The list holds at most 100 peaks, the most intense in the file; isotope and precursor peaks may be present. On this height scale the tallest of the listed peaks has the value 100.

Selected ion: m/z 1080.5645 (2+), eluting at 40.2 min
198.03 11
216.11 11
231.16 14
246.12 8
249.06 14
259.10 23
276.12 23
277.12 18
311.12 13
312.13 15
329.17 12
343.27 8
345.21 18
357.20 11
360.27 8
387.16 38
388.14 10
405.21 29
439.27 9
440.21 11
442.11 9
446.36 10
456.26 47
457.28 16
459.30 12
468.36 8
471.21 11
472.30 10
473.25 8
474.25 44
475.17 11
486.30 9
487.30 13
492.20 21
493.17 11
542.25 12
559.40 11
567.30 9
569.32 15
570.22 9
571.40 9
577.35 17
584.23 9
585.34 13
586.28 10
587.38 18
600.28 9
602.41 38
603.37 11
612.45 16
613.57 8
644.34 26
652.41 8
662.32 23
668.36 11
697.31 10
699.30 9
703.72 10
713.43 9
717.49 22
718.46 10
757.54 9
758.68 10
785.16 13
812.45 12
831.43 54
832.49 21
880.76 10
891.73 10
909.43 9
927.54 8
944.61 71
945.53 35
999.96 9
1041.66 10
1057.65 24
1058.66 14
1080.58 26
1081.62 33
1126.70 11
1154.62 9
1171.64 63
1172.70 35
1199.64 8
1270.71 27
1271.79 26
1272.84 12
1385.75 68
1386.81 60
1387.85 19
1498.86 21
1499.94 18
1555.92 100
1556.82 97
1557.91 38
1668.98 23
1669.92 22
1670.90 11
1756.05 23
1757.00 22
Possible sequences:
  EFQSLGLDVNILNDQEVVK, 0.99
Modifications: none | Precursor error: +1.6 ppm | Share of listed intensity explained: 65% | Cleavages seen: 15 of 18 | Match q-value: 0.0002 | Stretches of unproven order: E1-F2, Q15-E16, V18-K19
Peak annotations: y2 = 246.12, a2 = 249.06, b2-H2O = 259.10, b2 = 277.12, y3 = 345.21, b3-H2O = 387.16, b3 = 405.21, y4-H2O = 456.26, y4 or b4-H2O = 474.25, b4 = 492.20, a5 = 577.35, y5-NH3 = 585.34, b5-H2O = 587.38, y5 = 602.41, y5 isotope = 603.37, b6-H2O = 644.34, b6 = 662.32, y6 = 717.49, y6 isotope = 718.46, y7 = 831.43, y7 isotope = 832.49, y8-NH3 = 927.54, y8 = 944.61, y8 isotope = 945.53, y9 = 1057.65, y9 isotope = 1058.66, y10-NH3 = 1154.62, y10 = 1171.64, y10 isotope = 1172.70, b11-NH3 = 1199.64, y11 = 1270.71, y11 isotope = 1271.79, y12 = 1385.75, y12 isotope = 1386.81, y13 = 1498.86, y13 isotope = 1499.94, y14 = 1555.92, y14 isotope = 1556.82, y15 = 1668.98, y15 isotope = 1669.92, y16 = 1756.05, y16 isotope = 1757.00

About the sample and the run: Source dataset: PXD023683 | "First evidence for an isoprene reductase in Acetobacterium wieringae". Conditions of this sample: organism: enrichment culture (Acetobacterium wieringae and Comamonas sp.); material: cells; medium: H2/bicarbonate minimal medium; treatment: no isoprene; time: 10 days. The proteins underwent trypsin digestion. Which instrument and fragmentation? Orbitrap Fusion Lumos and HCD. MS2 resolution: low (0.5 m/z tolerance).